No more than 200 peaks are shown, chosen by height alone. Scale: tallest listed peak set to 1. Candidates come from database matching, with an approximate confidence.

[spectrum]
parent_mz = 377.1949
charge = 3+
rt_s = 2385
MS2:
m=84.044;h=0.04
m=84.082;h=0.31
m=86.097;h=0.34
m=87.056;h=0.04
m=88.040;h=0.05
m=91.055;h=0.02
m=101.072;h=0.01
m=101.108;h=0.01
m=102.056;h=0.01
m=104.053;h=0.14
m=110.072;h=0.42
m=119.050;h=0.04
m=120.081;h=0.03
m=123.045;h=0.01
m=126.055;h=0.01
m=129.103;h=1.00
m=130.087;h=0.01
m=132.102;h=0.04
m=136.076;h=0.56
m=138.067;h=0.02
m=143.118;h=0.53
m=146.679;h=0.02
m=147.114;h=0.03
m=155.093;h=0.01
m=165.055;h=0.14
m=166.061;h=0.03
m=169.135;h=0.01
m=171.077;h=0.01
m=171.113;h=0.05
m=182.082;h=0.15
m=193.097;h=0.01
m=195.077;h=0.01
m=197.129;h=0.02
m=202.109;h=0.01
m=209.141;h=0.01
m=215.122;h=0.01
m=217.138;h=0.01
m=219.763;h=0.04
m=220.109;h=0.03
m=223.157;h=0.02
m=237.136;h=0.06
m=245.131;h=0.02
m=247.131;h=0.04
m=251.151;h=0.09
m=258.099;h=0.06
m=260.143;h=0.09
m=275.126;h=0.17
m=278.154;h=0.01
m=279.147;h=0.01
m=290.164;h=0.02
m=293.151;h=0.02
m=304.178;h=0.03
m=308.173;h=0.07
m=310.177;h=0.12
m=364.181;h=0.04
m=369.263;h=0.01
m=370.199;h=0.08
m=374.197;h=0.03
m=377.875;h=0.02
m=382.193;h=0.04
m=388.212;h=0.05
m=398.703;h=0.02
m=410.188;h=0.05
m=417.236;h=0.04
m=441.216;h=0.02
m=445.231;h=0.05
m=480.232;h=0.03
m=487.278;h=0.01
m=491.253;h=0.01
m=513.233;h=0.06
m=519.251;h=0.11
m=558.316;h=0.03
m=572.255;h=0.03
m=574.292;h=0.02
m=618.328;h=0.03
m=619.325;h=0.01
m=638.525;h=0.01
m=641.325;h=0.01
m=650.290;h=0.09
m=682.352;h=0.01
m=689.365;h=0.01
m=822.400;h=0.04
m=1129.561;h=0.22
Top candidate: AVHHLMMKY
Certainty: 0.99
PTMs: none | Chemical formula: C51H80N14O11S2 | Bond coverage: 7 of 8 | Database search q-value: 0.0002 | Neutral mass: 1128.563 Da
Annotated peaks:
m/z 136.076: imm Y
m/z 143.118: a2
m/z 110.072: imm H
m/z 86.097: imm L/I
m/z 84.082: imm K-NH3
m/z 1129.561: precursor
m/z 275.126: HH internal
m/z 182.082: y1
m/z 104.053: imm M
m/z 310.177: y2
m/z 519.251: HHLM internal
m/z 251.151: HL internal
m/z 260.143: MK internal
m/z 308.173: b3
m/z 513.233: HLMM internal
m/z 237.136: VH internal
m/z 171.113: b2
m/z 388.212: HHL internal
m/z 445.231: b4
m/z 822.400: y6
m/z 417.236: a4
m/z 247.131: HH-CO internal
m/z 382.193: HLM internal
m/z 558.316: b5
m/z 374.197: VHH internal
m/z 572.255: y4
m/z 480.232: y7^2
m/z 293.151: y2-NH3
m/z 223.157: HL-CO internal
m/z 441.216: y3
m/z 290.164: b3-H2O
m/z 245.131: LM internal
m/z 217.138: LM-CO internal
m/z 101.108: imm K
m/z 487.278: VHHL internal
m/z 209.141: VH-CO internal

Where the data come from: Organism of origin: Homo sapiens. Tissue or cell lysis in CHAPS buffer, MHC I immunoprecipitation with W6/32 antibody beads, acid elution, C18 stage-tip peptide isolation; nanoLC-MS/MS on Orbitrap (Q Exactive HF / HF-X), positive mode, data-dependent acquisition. The sample: extract: MHC class I immunoprecipitated peptides. Enzyme field: none; sample not digested.